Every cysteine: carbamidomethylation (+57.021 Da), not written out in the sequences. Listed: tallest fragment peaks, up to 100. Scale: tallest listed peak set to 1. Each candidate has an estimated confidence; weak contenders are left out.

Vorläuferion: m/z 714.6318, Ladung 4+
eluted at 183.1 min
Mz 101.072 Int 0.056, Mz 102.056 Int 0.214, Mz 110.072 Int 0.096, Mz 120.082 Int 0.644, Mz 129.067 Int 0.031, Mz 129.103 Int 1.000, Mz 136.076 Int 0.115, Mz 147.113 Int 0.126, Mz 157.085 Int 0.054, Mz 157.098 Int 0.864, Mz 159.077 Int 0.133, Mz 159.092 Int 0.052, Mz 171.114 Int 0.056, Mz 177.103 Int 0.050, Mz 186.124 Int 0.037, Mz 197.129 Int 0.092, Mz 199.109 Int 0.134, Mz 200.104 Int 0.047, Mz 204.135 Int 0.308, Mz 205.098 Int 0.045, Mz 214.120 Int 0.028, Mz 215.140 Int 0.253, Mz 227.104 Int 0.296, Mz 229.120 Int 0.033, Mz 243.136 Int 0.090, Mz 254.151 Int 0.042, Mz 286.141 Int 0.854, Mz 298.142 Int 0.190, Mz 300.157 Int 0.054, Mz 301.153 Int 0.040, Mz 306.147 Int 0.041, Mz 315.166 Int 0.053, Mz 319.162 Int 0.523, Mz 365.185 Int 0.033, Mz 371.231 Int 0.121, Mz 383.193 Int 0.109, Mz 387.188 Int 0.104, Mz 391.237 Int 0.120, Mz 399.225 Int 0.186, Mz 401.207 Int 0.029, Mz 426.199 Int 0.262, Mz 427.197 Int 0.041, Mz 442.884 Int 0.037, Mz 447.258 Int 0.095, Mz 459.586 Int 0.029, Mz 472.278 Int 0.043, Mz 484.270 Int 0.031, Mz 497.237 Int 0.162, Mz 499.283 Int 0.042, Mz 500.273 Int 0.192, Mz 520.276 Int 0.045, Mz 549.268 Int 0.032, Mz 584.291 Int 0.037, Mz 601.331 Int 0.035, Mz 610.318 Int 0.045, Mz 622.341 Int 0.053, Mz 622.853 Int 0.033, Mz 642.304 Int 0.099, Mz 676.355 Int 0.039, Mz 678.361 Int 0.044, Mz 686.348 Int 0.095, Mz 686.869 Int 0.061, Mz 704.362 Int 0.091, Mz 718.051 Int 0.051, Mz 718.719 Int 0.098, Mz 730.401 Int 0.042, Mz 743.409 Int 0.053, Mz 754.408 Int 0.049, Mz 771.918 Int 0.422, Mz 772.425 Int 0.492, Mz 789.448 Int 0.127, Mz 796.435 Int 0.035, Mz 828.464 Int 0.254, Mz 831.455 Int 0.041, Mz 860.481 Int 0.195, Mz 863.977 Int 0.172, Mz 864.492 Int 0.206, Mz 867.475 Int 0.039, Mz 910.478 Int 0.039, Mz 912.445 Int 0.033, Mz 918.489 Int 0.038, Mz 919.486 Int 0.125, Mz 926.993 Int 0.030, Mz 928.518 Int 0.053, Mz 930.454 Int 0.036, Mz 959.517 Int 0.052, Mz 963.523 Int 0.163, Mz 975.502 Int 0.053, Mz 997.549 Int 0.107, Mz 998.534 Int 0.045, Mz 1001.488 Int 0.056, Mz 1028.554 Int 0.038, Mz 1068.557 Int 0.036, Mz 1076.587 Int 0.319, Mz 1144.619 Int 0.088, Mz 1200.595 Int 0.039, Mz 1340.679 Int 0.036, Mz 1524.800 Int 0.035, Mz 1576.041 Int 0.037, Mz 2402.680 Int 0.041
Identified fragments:
y1 147.11
y2 204.14
y3 319.16
y4 447.26
y8 789.45
y9 860.48
y10 997.55
y10^2 499.28
y11 1144.62
y12^2 622.34
y13^2 686.87
y14^2 743.41
y15^2 771.92
y16^2 828.46
y17^2 863.98
y19^2 963.52
y21^2 1076.59
y21^3 718.05
b2 157.10
b3 286.14
b4 399.23
b5 500.27
b7 704.36
b9 930.45
b10 1001.49
b12 1200.60
y2-H2O 186.12
y3-H2O 301.15
y8-NH3 772.43
y13-NH3^2 678.36
y15-H2O 1524.80
y18-NH3^2 919.49
b7-H2O 686.35
b9-H2O 912.45
a2 129.10
a4 371.23
a5 472.28
internal-AG 129.07
internal-TG 159.08
internal-LG 171.11
internal-GF-CO 177.10
internal-IT-H2O 197.13
internal-PE-CO 199.11
internal-AQ 200.10
internal-GF 205.10
internal-IT 215.14
internal-PE 227.10
internal-VE 229.12
internal-EI 243.14
internal-PEA 298.14
internal-GLE 300.16
internal-TGF 306.15
internal-EITG 401.21
internal-PEAQ 426.20
internal-PEAQA 497.24
internal-PEAQAL 610.32
Imm-Q 101.07
Imm-E 102.06
Imm-H 110.07
Imm-F 120.08
Peptide candidates:
1. GVEITGFPEAQALGLEVFHAGTALKN[Deamidated]GK | 99%
Mods: deamidation on N26; Elemental formula: C129H203N33O40; Monoisotopic mass: 2854.4865 Da; Share of listed intensity explained: 83%; Neutral mass: 2854.498 Da; Residues the ladder does not order: G1-V2, G6-F7, P8-E9, G21-L24

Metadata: Taxon: Homo sapiens. Clinical breast cancer samples from patients without and with lymph node involvement were profiled by quantitative proteomics to compare primary tumors, lymph node metastases and healthy breast tissue. Each sample was spiked with a super-SILAC mix of breast cancer cell lines as an internal standard. A separate validation cohort and single-shot runs were also measured, along with runs of cell lines. Sample conditions: strain: HMEC; material: cell line. The digesting enzyme was trypsin. MS2 fragmentation method: HCD.